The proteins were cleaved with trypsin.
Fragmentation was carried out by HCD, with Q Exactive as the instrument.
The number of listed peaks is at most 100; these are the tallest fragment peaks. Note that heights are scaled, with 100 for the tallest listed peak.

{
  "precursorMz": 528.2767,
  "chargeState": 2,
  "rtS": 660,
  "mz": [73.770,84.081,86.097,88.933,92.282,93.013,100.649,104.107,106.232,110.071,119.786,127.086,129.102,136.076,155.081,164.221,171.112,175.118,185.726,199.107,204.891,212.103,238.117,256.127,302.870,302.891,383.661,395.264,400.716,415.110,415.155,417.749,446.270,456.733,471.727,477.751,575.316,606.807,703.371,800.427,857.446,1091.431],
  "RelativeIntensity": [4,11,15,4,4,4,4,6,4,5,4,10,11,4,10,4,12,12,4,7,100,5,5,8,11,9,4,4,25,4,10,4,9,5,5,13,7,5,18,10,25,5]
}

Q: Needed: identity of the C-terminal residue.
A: R (arginine).

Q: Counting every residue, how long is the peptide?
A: 11 residues.

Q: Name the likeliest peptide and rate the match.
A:
* TPGPGAQ(deam)SALR	confident, 99%

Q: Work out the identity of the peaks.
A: {"y9": 857.446, "y8 2+": 400.716, "y7": 703.371, "imm(L/I)": 86.097, "y10 2+": 477.751, "y1": 175.118, "a2": 171.112, "y8": 800.427, "y4": 446.270, "b3": 256.127, "b2": 199.107, "y5": 575.316, "b3-H2O": 238.117, "int. GPG": 212.103}

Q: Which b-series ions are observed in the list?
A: b2 and b3.

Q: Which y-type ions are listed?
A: y1, y4, y5, y7, y8, y9 and y10.

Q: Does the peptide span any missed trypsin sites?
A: No missed sites.

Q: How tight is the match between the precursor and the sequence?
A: The error is -1.8 ppm relative to the theoretical m/z of 528.2776.